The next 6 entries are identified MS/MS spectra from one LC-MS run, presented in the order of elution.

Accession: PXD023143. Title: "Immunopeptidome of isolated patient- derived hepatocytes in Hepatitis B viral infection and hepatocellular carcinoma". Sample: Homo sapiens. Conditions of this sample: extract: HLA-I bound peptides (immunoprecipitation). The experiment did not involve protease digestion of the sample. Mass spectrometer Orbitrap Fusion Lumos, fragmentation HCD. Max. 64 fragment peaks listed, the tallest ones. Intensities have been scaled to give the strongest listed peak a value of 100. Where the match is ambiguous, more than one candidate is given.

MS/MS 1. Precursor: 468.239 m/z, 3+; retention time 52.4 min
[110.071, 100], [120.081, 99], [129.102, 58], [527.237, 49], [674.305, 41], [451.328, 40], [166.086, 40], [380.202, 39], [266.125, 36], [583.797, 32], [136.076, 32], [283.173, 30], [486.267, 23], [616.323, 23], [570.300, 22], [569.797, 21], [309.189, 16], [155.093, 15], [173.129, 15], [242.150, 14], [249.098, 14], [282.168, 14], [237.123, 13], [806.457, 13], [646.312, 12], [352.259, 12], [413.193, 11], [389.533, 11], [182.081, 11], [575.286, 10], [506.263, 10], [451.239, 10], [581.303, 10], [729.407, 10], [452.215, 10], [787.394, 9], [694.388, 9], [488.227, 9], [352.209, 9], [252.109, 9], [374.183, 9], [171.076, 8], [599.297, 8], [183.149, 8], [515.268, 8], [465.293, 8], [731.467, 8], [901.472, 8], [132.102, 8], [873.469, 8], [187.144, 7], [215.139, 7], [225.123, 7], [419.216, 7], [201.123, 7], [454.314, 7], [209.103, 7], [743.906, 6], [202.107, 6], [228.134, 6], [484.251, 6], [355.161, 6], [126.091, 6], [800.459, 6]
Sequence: HQFNFIKNHAF, 99%
Intensity explained: 54%
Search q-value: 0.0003
Neutral mass: 1401.695 Da
Peak annotations:
[110.071, 100] <imm(H)>, [120.081, 99] <imm(F)>, [129.102, 58] <unknown>, [527.237, 49] <b4>, [674.305, 41] <b5>, [451.328, 40] <unknown>, [166.086, 40] <y1>, [380.202, 39] <int KNH>, [266.125, 36] <b2>, [583.797, 32] <b9²⁺>, [136.076, 32] <unknown>, [283.173, 30] <unknown>, [486.267, 23] <unknown>, [616.323, 23] <y5>, [570.300, 22] <unknown>, [569.797, 21] <unknown>, [309.189, 16] <unknown>, [155.093, 15] <unknown>, [173.129, 15] <unknown>, [242.150, 14] <unknown>, [249.098, 14] <b2-NH3>, [282.168, 14] <unknown>, [237.123, 13] <y2>, [806.457, 13] <unknown>, [646.312, 12] <a5>, [352.259, 12] <unknown>, [413.193, 11] <b3>, [389.533, 11] <unknown>, [182.081, 11] <unknown>, [575.286, 10] <b9-NH3²⁺>, [506.263, 10] <b8-H2O²⁺>, [451.239, 10] <int KNHA>, [581.303, 10] <unknown>, [729.407, 10] <y6>, [452.215, 10] <unknown>, [787.394, 9] <b6>, [694.388, 9] <unknown>, [488.227, 9] <y4>, [352.209, 9] <unknown>, [252.109, 9] <int NH>, [374.183, 9] <y3>, [171.076, 8] <unknown>, [599.297, 8] <y5-NH3>, [183.149, 8] <unknown>, [515.268, 8] <b8²⁺>, [465.293, 8] <unknown>, [731.467, 8] <unknown>, [901.472, 8] <unknown>, [132.102, 8] <unknown>, [873.469, 8] <unknown>, [187.144, 7] <unknown>, [215.139, 7] <unknown>, [225.123, 7] <unknown>, [419.216, 7] <unknown>, [201.123, 7] <unknown>, [454.314, 7] <unknown>, [209.103, 7] <int HA>, [743.906, 6] <unknown>, [202.107, 6] <unknown>, [228.134, 6] <unknown>, [484.251, 6] <unknown>, [355.161, 6] <unknown>, [126.091, 6] <unknown>, [800.459, 6] <unknown>

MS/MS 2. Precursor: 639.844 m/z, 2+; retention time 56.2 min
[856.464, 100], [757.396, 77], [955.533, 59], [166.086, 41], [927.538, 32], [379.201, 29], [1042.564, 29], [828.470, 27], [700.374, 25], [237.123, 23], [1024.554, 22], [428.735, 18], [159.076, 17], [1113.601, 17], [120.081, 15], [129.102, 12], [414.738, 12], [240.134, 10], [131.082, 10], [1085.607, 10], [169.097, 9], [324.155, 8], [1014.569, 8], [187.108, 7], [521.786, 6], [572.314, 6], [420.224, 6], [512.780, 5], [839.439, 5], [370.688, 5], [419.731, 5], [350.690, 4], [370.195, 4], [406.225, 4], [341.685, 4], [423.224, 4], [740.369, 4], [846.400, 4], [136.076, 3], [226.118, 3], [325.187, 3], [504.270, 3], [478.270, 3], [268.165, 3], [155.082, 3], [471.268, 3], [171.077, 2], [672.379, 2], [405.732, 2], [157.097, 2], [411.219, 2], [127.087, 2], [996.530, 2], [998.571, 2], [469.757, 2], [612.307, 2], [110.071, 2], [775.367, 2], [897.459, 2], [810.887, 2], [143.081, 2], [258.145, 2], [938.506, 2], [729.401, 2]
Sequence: RLSNTQGVVSAF, 99%
Intensity explained: 92%
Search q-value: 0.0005
Neutral mass: 1277.673 Da
Peak annotations:
[856.464, 100] <b8>, [757.396, 77] <b7>, [955.533, 59] <b9>, [166.086, 41] <y1>, [927.538, 32] <a9>, [379.201, 29] <b7²⁺>, [1042.564, 29] <b10>, [828.470, 27] <a8>, [700.374, 25] <b6>, [237.123, 23] <y2>, [1024.554, 22] <b10-H2O>, [428.735, 18] <b8²⁺>, [159.076, 17] <int SA>, [1113.601, 17] <b11>, [120.081, 15] <imm(F)>, [129.102, 12] <int GV-CO>, [414.738, 12] <unknown>, [240.134, 10] <int VSA-H2O>, [131.082, 10] <int SA-CO>, [1085.607, 10] <a11>, [169.097, 9] <int VS-H2O>, [324.155, 8] <y3>, [1014.569, 8] <a10>, [187.108, 7] <int VS>, [521.786, 6] <b10²⁺>, [572.314, 6] <b5>, [420.224, 6] <b8-NH3²⁺>, [512.780, 5] <b10-H2O²⁺>, [839.439, 5] <b8-NH3>, [370.688, 5] <b7-NH3²⁺>, [419.731, 5] <b8-H2O²⁺>, [350.690, 4] <b6²⁺>, [370.195, 4] <b7-H2O²⁺>, [406.225, 4] <unknown>, [341.685, 4] <b6-H2O²⁺>, [423.224, 4] <y4>, [740.369, 4] <b7-NH3>, [846.400, 4] <unknown>, [136.076, 3] <unknown>, [226.118, 3] <unknown>, [325.187, 3] <unknown>, [504.270, 3] <unknown>, [478.270, 3] <b9²⁺>, [268.165, 3] <unknown>, [155.082, 3] <unknown>, [471.268, 3] <b4>, [171.077, 2] <unknown>, [672.379, 2] <a6>, [405.732, 2] <unknown>, [157.097, 2] <int GV>, [411.219, 2] <unknown>, [127.087, 2] <unknown>, [996.530, 2] <unknown>, [998.571, 2] <unknown>, [469.757, 2] <b9-NH3²⁺>, [612.307, 2] <unknown>, [110.071, 2] <unknown>, [775.367, 2] <unknown>, [897.459, 2] <unknown>, [810.887, 2] <unknown>, [143.081, 2] <unknown>, [258.145, 2] <int VSA>, [938.506, 2] <b9-NH3>, [729.401, 2] <a7>

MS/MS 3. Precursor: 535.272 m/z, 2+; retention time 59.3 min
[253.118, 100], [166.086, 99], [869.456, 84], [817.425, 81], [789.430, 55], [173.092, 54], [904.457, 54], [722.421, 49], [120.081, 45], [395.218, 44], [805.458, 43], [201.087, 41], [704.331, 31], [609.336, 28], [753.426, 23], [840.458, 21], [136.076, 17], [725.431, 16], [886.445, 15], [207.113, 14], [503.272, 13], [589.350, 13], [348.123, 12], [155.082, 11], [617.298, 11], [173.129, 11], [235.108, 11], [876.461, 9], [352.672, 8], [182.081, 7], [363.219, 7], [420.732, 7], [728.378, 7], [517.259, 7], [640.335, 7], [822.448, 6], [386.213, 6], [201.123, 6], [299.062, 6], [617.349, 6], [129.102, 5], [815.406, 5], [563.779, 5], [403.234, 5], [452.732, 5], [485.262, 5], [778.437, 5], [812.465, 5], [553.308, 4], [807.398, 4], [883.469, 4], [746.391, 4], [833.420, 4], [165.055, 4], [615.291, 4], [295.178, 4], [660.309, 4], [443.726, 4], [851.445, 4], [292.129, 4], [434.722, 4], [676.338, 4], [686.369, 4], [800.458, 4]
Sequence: AEM[Oxidation]LRSISF, 99%
Intensity explained: 74%
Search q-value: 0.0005
Neutral mass: 1068.529 Da
Peak annotations:
[253.118, 100] <y2>, [166.086, 99] <y1>, [869.456, 84] <y7>, [817.425, 81] <b7>, [789.430, 55] <a7>, [173.092, 54] <a2>, [904.457, 54] <b8>, [722.421, 49] <y6>, [120.081, 45] <imm(F)>, [395.218, 44] <unknown>, [805.458, 43] <y7-CH4SO>, [201.087, 41] <b2>, [704.331, 31] <unknown>, [609.336, 28] <y5>, [753.426, 23] <b7-CH4SO>, [840.458, 21] <b8-CH4SO>, [136.076, 17] <unknown>, [725.431, 16] <unknown>, [886.445, 15] <b8-H2O>, [207.113, 14] <unknown>, [503.272, 13] <parent-CH4SO²⁺>, [589.350, 13] <unknown>, [348.123, 12] <b3>, [155.082, 11] <unknown>, [617.298, 11] <unknown>, [173.129, 11] <int SI-CO>, [235.108, 11] <y2-H2O>, [876.461, 9] <a8>, [352.672, 8] <b6²⁺>, [182.081, 7] <unknown>, [363.219, 7] <unknown>, [420.732, 7] <unknown>, [728.378, 7] <unknown>, [517.259, 7] <unknown>, [640.335, 7] <unknown>, [822.448, 6] <unknown>, [386.213, 6] <unknown>, [201.123, 6] <int SI>, [299.062, 6] <unknown>, [617.349, 6] <unknown>, [129.102, 5] <unknown>, [815.406, 5] <unknown>, [563.779, 5] <unknown>, [403.234, 5] <unknown>, [452.732, 5] <b8²⁺>, [485.262, 5] <unknown>, [778.437, 5] <unknown>, [812.465, 5] <unknown>, [553.308, 4] <b5-CH4SO>, [807.398, 4] <unknown>, [883.469, 4] <unknown>, [746.391, 4] <unknown>, [833.420, 4] <unknown>, [165.055, 4] <unknown>, [615.291, 4] <unknown>, [295.178, 4] <unknown>, [660.309, 4] <unknown>, [443.726, 4] <b8-H2O²⁺>, [851.445, 4] <y7-H2O>, [292.129, 4] <unknown>, [434.722, 4] <unknown>, [676.338, 4] <unknown>, [686.369, 4] <unknown>, [800.458, 4] <unknown>

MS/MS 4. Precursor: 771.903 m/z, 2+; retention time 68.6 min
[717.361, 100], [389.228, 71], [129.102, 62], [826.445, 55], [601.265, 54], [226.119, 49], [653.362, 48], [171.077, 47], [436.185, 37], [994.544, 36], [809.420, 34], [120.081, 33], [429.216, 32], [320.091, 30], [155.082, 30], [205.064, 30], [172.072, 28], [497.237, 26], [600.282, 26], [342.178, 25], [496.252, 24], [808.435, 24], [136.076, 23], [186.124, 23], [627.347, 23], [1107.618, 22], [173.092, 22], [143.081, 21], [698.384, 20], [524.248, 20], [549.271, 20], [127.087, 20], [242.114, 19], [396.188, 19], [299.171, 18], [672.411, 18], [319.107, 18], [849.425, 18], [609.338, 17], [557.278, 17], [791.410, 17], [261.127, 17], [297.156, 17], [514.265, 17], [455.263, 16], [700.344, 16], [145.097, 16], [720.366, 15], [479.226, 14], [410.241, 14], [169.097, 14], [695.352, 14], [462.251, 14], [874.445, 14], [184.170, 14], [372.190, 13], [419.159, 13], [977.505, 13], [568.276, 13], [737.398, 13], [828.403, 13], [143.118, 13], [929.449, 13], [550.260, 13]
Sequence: TAIGGNLAGAPALM[Oxidation]GNV, 90%
Intensity explained: 48%
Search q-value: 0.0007
Neutral mass: 1541.791 Da
Peak annotations:
[717.361, 100] <y7>, [389.228, 71] <unknown>, [129.102, 62] <unknown>, [826.445, 55] <b10>, [601.265, 54] <unknown>, [226.119, 49] <int GAP>, [653.362, 48] <y7-CH4SO>, [171.077, 47] <unknown>, [436.185, 37] <y4>, [994.544, 36] <unknown>, [809.420, 34] <b10-NH3>, [120.081, 33] <unknown>, [429.216, 32] <int PALM[Oxidation]>, [320.091, 30] <unknown>, [155.082, 30] <b2-H2O>, [205.064, 30] <unknown>, [172.072, 28] <unknown>, [497.237, 26] <b6-NH3>, [600.282, 26] <int PALM[Oxidation]GN>, [342.178, 25] <int IGGN>, [496.252, 24] <b6-H2O>, [808.435, 24] <b10-H2O>, [136.076, 23] <unknown>, [186.124, 23] <unknown>, [627.347, 23] <b7>, [1107.618, 22] <b13>, [173.092, 22] <b2>, [143.081, 21] <unknown>, [698.384, 20] <b8>, [524.248, 20] <unknown>, [549.271, 20] <y5>, [127.087, 20] <unknown>, [242.114, 19] <unknown>, [396.188, 19] <unknown>, [299.171, 18] <int NLA>, [672.411, 18] <unknown>, [319.107, 18] <int M[Oxidation]GN>, [849.425, 18] <unknown>, [609.338, 17] <b7-H2O>, [557.278, 17] <unknown>, [791.410, 17] <unknown>, [261.127, 17] <unknown>, [297.156, 17] <int AGAP>, [514.265, 17] <b6>, [455.263, 16] <unknown>, [700.344, 16] <unknown>, [145.097, 16] <a2>, [720.366, 15] <unknown>, [479.226, 14] <unknown>, [410.241, 14] <unknown>, [169.097, 14] <unknown>, [695.352, 14] <unknown>, [462.251, 14] <unknown>, [874.445, 14] <unknown>, [184.170, 14] <unknown>, [372.190, 13] <y4-CH4SO>, [419.159, 13] <y4-NH3>, [977.505, 13] <b12-NH3>, [568.276, 13] <unknown>, [737.398, 13] <b9-H2O>, [828.403, 13] <unknown>, [143.118, 13] <unknown>, [929.449, 13] <unknown>, [550.260, 13] <unknown>

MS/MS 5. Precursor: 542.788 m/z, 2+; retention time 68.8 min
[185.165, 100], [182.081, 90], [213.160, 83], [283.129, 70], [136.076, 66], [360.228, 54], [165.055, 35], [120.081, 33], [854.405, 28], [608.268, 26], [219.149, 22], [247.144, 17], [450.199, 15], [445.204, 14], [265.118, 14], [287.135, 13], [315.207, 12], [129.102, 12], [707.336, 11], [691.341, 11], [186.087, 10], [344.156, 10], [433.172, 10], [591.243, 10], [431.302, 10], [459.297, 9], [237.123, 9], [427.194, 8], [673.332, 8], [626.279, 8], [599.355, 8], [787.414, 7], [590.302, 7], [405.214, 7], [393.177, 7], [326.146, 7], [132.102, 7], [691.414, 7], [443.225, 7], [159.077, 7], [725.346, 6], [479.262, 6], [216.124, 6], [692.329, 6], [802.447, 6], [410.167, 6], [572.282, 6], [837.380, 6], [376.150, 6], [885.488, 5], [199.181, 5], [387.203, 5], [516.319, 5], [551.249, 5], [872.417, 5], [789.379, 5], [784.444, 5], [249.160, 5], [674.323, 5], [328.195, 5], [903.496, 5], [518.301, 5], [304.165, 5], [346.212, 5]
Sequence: IVFVGTGQTY, 99%
Intensity explained: 75%
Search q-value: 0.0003
Neutral mass: 1083.561 Da
Peak annotations:
[185.165, 100] <a2>, [182.081, 90] <y1>, [213.160, 83] <b2>, [283.129, 70] <y2>, [136.076, 66] <imm(Y)>, [360.228, 54] <b3>, [165.055, 35] <unknown>, [120.081, 33] <imm(F)>, [854.405, 28] <y8-H2O>, [608.268, 26] <y6-H2O>, [219.149, 22] <int VF-CO>, [247.144, 17] <int VF>, [450.199, 15] <y4-H2O>, [445.204, 14] <unknown>, [265.118, 14] <y2-H2O>, [287.135, 13] <int TGQ>, [315.207, 12] <unknown>, [129.102, 12] <unknown>, [707.336, 11] <y7-H2O>, [691.341, 11] <unknown>, [186.087, 10] <int GQ>, [344.156, 10] <int GTGQ>, [433.172, 10] <unknown>, [591.243, 10] <unknown>, [431.302, 10] <a4>, [459.297, 9] <b4>, [237.123, 9] <unknown>, [427.194, 8] <unknown>, [673.332, 8] <unknown>, [626.279, 8] <y6>, [599.355, 8] <b6-H2O>, [787.414, 7] <unknown>, [590.302, 7] <unknown>, [405.214, 7] <int FVGT>, [393.177, 7] <y3-H2O>, [326.146, 7] <unknown>, [132.102, 7] <unknown>, [691.414, 7] <unknown>, [443.225, 7] <unknown>, [159.077, 7] <int GT>, [725.346, 6] <y7>, [479.262, 6] <unknown>, [216.124, 6] <unknown>, [692.329, 6] <unknown>, [802.447, 6] <b8>, [410.167, 6] <unknown>, [572.282, 6] <unknown>, [837.380, 6] <unknown>, [376.150, 6] <unknown>, [885.488, 5] <b9-H2O>, [199.181, 5] <unknown>, [387.203, 5] <unknown>, [516.319, 5] <b5>, [551.249, 5] <y5-H2O>, [872.417, 5] <y8>, [789.379, 5] <unknown>, [784.444, 5] <unknown>, [249.160, 5] <unknown>, [674.323, 5] <unknown>, [328.195, 5] <unknown>, [903.496, 5] <b9>, [518.301, 5] <unknown>, [304.165, 5] <int FVG>, [346.212, 5] <int VFV>

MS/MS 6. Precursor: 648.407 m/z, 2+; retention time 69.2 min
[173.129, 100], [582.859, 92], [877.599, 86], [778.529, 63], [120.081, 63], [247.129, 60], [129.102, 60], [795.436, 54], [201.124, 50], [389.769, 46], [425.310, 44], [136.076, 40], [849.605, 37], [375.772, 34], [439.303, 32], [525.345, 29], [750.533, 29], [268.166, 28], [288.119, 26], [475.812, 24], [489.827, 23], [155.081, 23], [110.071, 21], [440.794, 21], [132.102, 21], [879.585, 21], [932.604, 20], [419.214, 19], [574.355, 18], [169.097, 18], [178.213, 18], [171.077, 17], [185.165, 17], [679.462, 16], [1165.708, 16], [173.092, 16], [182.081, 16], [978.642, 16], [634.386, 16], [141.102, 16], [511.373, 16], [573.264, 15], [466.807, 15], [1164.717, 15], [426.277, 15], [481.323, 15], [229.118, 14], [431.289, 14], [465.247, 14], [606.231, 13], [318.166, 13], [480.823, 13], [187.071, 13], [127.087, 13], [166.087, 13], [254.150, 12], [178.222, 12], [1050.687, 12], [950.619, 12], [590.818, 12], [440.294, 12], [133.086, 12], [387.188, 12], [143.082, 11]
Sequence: RLKLPAVVTADL, 99%
Intensity explained: 43%
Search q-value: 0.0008
Neutral mass: 1294.799 Da
Peak annotations:
[173.129, 100] <unknown>, [582.859, 92] <b11²⁺>, [877.599, 86] <b8>, [778.529, 63] <b7>, [120.081, 63] <unknown>, [247.129, 60] <y2>, [129.102, 60] <unknown>, [795.436, 54] <unknown>, [201.124, 50] <unknown>, [389.769, 46] <b7²⁺>, [425.310, 44] <unknown>, [136.076, 40] <unknown>, [849.605, 37] <a8>, [375.772, 34] <unknown>, [439.303, 32] <b8²⁺>, [525.345, 29] <b10²⁺>, [750.533, 29] <a7>, [268.166, 28] <int PAV>, [288.119, 26] <int TAD>, [475.812, 24] <unknown>, [489.827, 23] <b9²⁺>, [155.081, 23] <unknown>, [110.071, 21] <unknown>, [440.794, 21] <unknown>, [132.102, 21] <y1>, [879.585, 21] <unknown>, [932.604, 20] <unknown>, [419.214, 19] <y4>, [574.355, 18] <unknown>, [169.097, 18] <unknown>, [178.213, 18] <unknown>, [171.077, 17] <unknown>, [185.165, 17] <unknown>, [679.462, 16] <b6>, [1165.708, 16] <unknown>, [173.092, 16] <unknown>, [182.081, 16] <unknown>, [978.642, 16] <b9>, [634.386, 16] <unknown>, [141.102, 16] <unknown>, [511.373, 16] <b4>, [573.264, 15] <unknown>, [466.807, 15] <unknown>, [1164.717, 15] <b11>, [426.277, 15] <unknown>, [481.323, 15] <b9-H2O²⁺ iso1>, [229.118, 14] <y2-H2O>, [431.289, 14] <unknown>, [465.247, 14] <unknown>, [606.231, 13] <unknown>, [318.166, 13] <y3>, [480.823, 13] <b9-H2O²⁺>, [187.071, 13] <unknown>, [127.087, 13] <unknown>, [166.087, 13] <unknown>, [254.150, 12] <unknown>, [178.222, 12] <unknown>, [1050.687, 12] <unknown>, [950.619, 12] <unknown>, [590.818, 12] <unknown>, [440.294, 12] <unknown>, [133.086, 12] <unknown>, [387.188, 12] <int VTAD>, [143.082, 11] <unknown>